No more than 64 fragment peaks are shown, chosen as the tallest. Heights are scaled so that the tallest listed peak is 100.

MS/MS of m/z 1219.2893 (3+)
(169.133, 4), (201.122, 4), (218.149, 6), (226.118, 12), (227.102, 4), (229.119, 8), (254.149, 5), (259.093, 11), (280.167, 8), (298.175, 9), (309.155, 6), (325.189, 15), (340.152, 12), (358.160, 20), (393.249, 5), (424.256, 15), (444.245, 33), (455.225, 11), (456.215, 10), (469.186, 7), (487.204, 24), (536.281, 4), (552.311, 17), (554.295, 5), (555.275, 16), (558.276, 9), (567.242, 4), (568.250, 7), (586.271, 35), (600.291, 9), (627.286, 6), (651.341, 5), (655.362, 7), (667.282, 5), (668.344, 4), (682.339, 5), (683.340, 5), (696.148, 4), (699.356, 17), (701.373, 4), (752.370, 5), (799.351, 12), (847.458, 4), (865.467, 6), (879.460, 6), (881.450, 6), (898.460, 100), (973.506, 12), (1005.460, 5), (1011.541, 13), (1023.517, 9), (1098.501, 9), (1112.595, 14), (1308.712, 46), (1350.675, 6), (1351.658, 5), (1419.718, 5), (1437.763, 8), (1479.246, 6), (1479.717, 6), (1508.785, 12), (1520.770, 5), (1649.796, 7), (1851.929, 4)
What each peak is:
218.149 → y2
444.245 → y4
898.460 → y8
1011.541 → y9
1112.595 → y10
1308.712 → y12
1437.763 → y13
1508.785 → y14
1851.929 → y17
1479.246 → y27++
229.119 → b2
358.160 → b3
487.204 → b4
586.271 → b5
699.356 → b6
554.295 → y5-H2O
555.275 → y5-NH3
683.340 → y6-NH3
340.152 → b3-H2O
469.186 → b4-H2O
201.122 → a2
558.276 → a5
226.118 → internal-PQ
227.102 → internal-EP
259.093 → internal-EE
280.167 → internal-PVT-H2O
298.175 → internal-PVT
325.189 → internal-PQV
424.256 → internal-PQVV
455.225 → internal-PTQQ
552.311 → internal-PQVVQ
Interpretation: EVEEVIPQVVQPTEQVDEVAEPVTIPTQQPEAK
Certainty: 90%
Mods: none
Calculated mass: 3654.8516 Da
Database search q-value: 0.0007
Source protein: At1g13730 (At1g13730, Q9LMX6)
Residues: 145-177
Species: Arabidopsis thaliana
Measured neutral mass: 3654.846 Da
Stretches of unproven order: E1-V2, P7-V16, D17-V19, P22-V23, P26-Q29, P30-E31, A32-K33

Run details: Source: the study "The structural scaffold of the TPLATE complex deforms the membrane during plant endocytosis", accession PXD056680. The biological material was derived from Arabidopsis thaliana. The digesting enzyme was trypsin.